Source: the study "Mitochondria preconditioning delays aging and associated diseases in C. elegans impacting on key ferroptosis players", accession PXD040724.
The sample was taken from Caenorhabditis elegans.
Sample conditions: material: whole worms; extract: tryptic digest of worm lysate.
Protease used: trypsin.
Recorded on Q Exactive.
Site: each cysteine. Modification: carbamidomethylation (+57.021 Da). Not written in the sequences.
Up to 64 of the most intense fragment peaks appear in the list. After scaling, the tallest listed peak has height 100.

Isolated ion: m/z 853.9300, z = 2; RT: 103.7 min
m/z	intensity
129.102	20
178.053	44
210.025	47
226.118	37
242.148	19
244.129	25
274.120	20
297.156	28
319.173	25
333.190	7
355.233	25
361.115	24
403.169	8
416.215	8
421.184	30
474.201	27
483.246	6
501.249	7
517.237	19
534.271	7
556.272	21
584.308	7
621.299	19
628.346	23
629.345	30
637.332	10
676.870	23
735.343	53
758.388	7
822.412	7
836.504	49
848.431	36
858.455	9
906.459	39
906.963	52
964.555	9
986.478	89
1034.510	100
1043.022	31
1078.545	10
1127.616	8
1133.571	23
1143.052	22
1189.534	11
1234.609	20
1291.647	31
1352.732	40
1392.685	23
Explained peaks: 1034.510 is y8, 735.343 is y6, 226.118 is b3-H2O, 848.431 is y7, 1291.647 is y11, 421.184 is y3, 297.156 is b4-H2O, 244.129 is b3, 1133.571 is y9, 1392.685 is y12, 556.272 is b7-H2O, 1234.609 is y10, 129.102 is y1-H2O, 517.237 is y4-NH3, 621.299 is y5, 637.332 is y11-H2O^2, 416.215 is b5, 534.271 is y4
Ranked matches:
1. AATATGTVWLNSLCNK 0.99
Calculated mass: 1705.8458 Da
Precursor error: -0.2 ppm
Explained intensity: 41%
Bonds covered: 11 of 15
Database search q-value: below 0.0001
Protein match: Nuclear pore complex protein npp-16 (npp-16, Q7K6X4)
Residues: 432-447
Measured neutral mass: 1705.845 Da